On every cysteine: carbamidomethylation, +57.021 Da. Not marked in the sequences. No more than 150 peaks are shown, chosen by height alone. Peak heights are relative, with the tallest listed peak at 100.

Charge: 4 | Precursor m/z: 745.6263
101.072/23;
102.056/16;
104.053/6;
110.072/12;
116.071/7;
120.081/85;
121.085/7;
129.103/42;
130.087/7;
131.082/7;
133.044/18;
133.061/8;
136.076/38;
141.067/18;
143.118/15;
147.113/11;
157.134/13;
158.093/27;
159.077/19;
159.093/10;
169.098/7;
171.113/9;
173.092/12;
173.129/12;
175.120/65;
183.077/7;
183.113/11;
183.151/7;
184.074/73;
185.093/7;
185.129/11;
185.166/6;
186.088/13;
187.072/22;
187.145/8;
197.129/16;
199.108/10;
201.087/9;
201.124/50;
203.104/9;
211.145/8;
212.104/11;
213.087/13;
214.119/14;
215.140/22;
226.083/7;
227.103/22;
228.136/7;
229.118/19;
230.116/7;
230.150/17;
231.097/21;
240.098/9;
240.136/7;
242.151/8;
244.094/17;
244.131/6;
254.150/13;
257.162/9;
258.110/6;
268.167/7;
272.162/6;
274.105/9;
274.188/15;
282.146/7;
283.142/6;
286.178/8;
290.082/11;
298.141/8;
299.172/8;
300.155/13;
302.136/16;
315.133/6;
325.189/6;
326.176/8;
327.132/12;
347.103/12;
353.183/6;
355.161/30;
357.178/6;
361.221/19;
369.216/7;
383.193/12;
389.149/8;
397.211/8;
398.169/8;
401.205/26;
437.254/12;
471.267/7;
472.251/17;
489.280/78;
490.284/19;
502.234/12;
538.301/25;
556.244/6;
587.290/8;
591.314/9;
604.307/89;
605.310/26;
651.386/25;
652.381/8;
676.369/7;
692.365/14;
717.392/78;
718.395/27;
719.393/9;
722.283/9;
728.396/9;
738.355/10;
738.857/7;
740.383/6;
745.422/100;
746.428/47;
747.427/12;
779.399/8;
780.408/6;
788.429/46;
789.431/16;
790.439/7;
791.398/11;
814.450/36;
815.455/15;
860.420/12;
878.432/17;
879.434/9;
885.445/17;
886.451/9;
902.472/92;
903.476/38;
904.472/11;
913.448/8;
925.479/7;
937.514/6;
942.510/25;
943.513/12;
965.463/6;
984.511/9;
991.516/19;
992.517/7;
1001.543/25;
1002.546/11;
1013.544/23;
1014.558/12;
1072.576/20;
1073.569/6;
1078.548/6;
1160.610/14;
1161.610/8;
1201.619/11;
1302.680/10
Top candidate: ADITKFDSLSADQTALTEAVNALDQSVR, confident
Chemical formula: C126H207N35O48 | Theoretical neutral mass: 2978.4833 Da | Error: -2.4 ppm | Explained intensity: 60% | Cleavages seen: 20 of 27 | Source protein: assimilatory sulfite reductase (NADPH) (cys-2, Q7RZE3) | Organism: Neurospora crassa | Measured neutral mass: 2978.476 Da
Annotation:
101.072,imm(Q)
102.056,imm(E)
120.081,imm(F)
121.085,imm(F) 13C
143.118,internal AV-28
157.134,internal AL-28
158.093,y1-17
159.077,a2
171.113,internal AV
173.092,internal TA
173.129,internal SL-28
175.120,y1
183.077,internal EA-18
183.113,internal SL-18
185.129,internal AL
186.088,internal NA
187.072,b2
187.145,internal IT-28
197.129,internal IT-18
201.087,internal EA
201.124,internal SL
203.104,internal TE-28
212.104,internal QT-18
213.087,internal TE-18
214.119,internal VN
215.140,internal IT
229.118,internal DI
230.116,internal QT
230.150,internal TK
231.097,internal TE
244.094,internal DQ
257.162,y2-17
268.167,internal TAL-18
272.162,a3
274.105,internal SAD
274.188,y2
282.146,b3-18
286.178,internal TAL
299.172,internal NAL
300.155,b3
302.136,internal TEA
315.133,internal ADQ
357.178,internal LDQ
361.221,y3
383.193,b4-18
401.205,b4
471.267,y4-18
472.251,y4-17
489.280,y4
490.284,y4 13C
604.307,y5
605.310,y5 13C
676.369,b6
717.392,y6
718.395,y6 13C
719.393,y6 13C2
738.355,b14-18^2
738.857,b14-18^2 13C
788.429,y7
789.431,y7 13C
790.439,y7 13C2
791.398,b7
860.420,b8-18
878.432,b8
879.434,b8 13C
885.445,y8-17
886.451,y8-17 13C
902.472,y8
903.476,y8 13C
904.472,y8 13C2
984.511,y9-17
991.516,b9
992.517,b9 13C
1001.543,y9
1002.546,y9 13C
1072.576,y10
1078.548,b10
1201.619,y11
1302.680,y12

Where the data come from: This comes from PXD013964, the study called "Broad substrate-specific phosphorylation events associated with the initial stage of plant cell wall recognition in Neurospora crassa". Species of origin: Neurospora crassa. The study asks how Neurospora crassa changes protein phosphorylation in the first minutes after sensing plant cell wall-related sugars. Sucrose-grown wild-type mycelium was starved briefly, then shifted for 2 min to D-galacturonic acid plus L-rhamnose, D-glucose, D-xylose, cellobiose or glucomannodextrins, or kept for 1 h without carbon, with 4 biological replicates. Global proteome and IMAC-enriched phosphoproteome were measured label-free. Sample conditions: strain: FGSC 2489; genotype: wild type; medium: Vogel's salts, pre-grown on 2% sucrose; treatment: D-xylose; dose: 2 mM; time: 2 minute. Digestion was done with trypsin. Data were collected on Q Exactive.